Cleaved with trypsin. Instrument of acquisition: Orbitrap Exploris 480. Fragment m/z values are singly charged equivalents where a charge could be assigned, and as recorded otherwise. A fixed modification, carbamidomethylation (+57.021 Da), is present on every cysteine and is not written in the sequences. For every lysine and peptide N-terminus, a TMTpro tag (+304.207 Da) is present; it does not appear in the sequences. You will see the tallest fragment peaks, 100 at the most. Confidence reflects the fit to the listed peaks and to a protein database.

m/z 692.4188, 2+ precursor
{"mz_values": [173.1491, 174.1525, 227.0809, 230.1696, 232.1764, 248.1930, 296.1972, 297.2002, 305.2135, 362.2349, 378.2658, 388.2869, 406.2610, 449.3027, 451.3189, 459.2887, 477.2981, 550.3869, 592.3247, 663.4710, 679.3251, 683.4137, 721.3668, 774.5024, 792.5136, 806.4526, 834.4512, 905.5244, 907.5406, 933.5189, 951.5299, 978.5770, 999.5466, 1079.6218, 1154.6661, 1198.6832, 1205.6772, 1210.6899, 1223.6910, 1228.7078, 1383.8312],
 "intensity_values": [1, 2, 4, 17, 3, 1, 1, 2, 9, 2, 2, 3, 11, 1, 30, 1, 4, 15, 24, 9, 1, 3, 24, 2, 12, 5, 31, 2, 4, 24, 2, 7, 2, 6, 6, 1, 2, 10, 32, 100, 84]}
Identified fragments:
- 451.32: y1
- 550.39: y2
- 663.47: y3
- 792.51: y4
- 907.54: y5
- 978.58: y6
- 406.26: b1
- 477.30: b2
- 592.32: b3
- 721.37: b4
- 834.45: b5
- 933.52: b6
- 774.50: y4-H2O
- 459.29: b2-H2O
- 378.27: a1
- 449.30: a2
- 806.45: a5
- 905.52: a6
- 683.41: parent-H2O^2+
- 1383.83: parent
- 305.21: cleaved tag
Peptide call: TADELVK
Reliability: high
Mods: only the fixed ones | Chemical formula: C49[13C]14H108N10[15N]4O19 | Calculated monoisotopic mass: 1382.8266 Da | Error: -2.6 ppm | Order not shown by the fragments: none